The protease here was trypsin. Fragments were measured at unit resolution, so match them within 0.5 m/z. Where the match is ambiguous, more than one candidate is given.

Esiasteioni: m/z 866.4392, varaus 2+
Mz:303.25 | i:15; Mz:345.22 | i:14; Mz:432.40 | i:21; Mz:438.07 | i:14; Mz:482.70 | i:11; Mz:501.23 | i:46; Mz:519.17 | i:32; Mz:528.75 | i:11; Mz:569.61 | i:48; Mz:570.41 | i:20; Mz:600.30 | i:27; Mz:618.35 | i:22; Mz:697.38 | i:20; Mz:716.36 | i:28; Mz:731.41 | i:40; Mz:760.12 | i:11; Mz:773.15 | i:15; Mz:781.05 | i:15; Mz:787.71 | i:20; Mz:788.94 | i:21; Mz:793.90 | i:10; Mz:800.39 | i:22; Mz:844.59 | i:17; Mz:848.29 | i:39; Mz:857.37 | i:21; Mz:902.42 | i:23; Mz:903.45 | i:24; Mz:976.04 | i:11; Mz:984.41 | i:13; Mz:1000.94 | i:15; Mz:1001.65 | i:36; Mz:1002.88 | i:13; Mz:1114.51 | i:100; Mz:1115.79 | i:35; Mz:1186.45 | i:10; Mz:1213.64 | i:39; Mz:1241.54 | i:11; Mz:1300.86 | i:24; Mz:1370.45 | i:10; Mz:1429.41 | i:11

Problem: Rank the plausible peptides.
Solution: (+26)-EFESVLVDAFSHVAR
Assignment confidence: very likely, 90%

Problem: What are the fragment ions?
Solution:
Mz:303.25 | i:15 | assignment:b2; Mz:345.22 | i:14 | assignment:y3; Mz:432.40 | i:21 | assignment:b3; Mz:438.07 | i:14 | assignment:?; Mz:482.70 | i:11 | assignment:?; Mz:501.23 | i:46 | assignment:b4-18 or y9^2; Mz:519.17 | i:32 | assignment:b4; Mz:528.75 | i:11 | assignment:?; Mz:569.61 | i:48 | assignment:y5; Mz:570.41 | i:20 | assignment:?; Mz:600.30 | i:27 | assignment:b5-18; Mz:618.35 | i:22 | assignment:b5; Mz:697.38 | i:20 | assignment:?; Mz:716.36 | i:28 | assignment:y6; Mz:731.41 | i:40 | assignment:b6; Mz:760.12 | i:11 | assignment:?; Mz:773.15 | i:15 | assignment:?; Mz:781.05 | i:15 | assignment:?; Mz:787.71 | i:20 | assignment:y7; Mz:788.94 | i:21 | assignment:y14^2; Mz:793.90 | i:10 | assignment:?; Mz:800.39 | i:22 | assignment:?; Mz:844.59 | i:17 | assignment:?; Mz:848.29 | i:39 | assignment:?; Mz:857.37 | i:21 | assignment:parent-18^2; Mz:902.42 | i:23 | assignment:y8; Mz:903.45 | i:24 | assignment:?; Mz:976.04 | i:11 | assignment:?; Mz:984.41 | i:13 | assignment:?; Mz:1000.94 | i:15 | assignment:?; Mz:1001.65 | i:36 | assignment:y9; Mz:1002.88 | i:13 | assignment:?; Mz:1114.51 | i:100 | assignment:y10; Mz:1115.79 | i:35 | assignment:?; Mz:1186.45 | i:10 | assignment:?; Mz:1213.64 | i:39 | assignment:y11; Mz:1241.54 | i:11 | assignment:?; Mz:1300.86 | i:24 | assignment:y12; Mz:1370.45 | i:10 | assignment:?; Mz:1429.41 | i:11 | assignment:?

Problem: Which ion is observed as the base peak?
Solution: The ion observed at m/z 1114.51 is y10. It represents the last 10 residues (LVDAFSHVAR), charge 1+.